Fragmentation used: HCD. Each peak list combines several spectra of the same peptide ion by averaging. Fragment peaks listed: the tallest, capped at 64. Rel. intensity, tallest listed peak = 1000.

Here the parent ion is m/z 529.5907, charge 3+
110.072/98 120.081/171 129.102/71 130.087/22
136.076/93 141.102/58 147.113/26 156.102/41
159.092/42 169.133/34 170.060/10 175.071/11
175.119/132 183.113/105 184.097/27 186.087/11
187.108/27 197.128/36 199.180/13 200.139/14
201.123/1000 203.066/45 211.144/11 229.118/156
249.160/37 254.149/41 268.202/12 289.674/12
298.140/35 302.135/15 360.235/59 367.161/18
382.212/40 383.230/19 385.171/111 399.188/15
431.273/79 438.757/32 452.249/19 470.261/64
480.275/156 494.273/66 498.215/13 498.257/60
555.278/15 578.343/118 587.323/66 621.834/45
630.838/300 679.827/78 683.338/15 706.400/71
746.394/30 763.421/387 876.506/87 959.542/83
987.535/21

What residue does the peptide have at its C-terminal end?
Arginine (R)

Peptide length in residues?
The peptide is 14 residues long.

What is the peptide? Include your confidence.
#1 DLSDVT[+79.9663]LGQFAGKR (0.98)

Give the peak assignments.
201.123 (a2), 763.421 (y7), 630.838 (y12-H3PO4²⁺), 120.081 (F immonium), 480.275 (y9-H3PO4²⁺), 229.118 (b2), 175.119 (y1), 578.343 (y5), 876.506 (y8), 959.542 (y9-H3PO4), 431.273 (y4), 679.827 (y12²⁺), 706.400 (y6), 587.323 (y11-H3PO4²⁺), 360.235 (y3), 203.066 (SD internal), 382.212 (y7²⁺), 298.140 (b3-H2O), 438.757 (y8²⁺), 746.394 (y7-NH3), 302.135 (SDV internal), 289.674 (y5²⁺), 186.087 (GQ internal), 175.071 (SD-CO internal)

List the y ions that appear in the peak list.
y1, y3, y4, y5, y6, y7, y8 and y12.